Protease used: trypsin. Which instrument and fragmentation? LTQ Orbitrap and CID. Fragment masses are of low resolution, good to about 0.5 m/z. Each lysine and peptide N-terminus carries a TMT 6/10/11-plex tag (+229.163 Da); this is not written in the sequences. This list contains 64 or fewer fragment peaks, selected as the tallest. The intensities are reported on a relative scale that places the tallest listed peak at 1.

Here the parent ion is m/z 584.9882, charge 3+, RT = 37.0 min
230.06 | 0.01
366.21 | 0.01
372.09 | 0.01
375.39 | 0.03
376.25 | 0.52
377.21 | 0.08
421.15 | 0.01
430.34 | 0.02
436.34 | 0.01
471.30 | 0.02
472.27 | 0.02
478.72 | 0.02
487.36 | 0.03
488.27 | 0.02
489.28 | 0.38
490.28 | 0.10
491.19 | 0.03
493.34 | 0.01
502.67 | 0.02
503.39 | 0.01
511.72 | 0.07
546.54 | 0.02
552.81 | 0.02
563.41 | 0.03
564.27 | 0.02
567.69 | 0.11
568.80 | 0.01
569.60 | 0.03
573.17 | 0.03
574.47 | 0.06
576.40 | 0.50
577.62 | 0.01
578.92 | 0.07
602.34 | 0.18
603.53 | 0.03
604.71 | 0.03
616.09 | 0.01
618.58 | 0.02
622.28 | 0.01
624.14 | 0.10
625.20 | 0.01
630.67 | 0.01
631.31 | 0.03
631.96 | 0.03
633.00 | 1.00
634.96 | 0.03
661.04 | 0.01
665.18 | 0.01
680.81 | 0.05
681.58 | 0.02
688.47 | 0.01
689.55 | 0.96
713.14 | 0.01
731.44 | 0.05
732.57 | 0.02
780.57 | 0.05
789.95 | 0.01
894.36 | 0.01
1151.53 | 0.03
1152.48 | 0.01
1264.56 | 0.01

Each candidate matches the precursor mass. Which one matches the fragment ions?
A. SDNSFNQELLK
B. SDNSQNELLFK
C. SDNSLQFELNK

Answer A: SDNSFNQELLK. Per candidate, the matched b and y ions number 15 for A, 6 for B and 8 for C.

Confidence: confident
Marked peaks: y1+ 376.25, y1+ iso1 377.21, y5++ 430.34, y2-H2O+ 471.30, y2-NH3+ 472.27, y6++ 487.36, y2+ 489.28, y2+ iso1 490.28, b7++ 511.72, b8-H2O++ or b8-NH3++ 567.69, b8++ 576.40, y3+ 602.34, y3+ iso1 603.53, b9-H2O++ 624.14, b9++ 633.00, b10++ 689.55, y4+ 731.44, y4+ iso1 732.57, b5+ 780.57, b8+ 1151.53, b8+ iso1 1152.48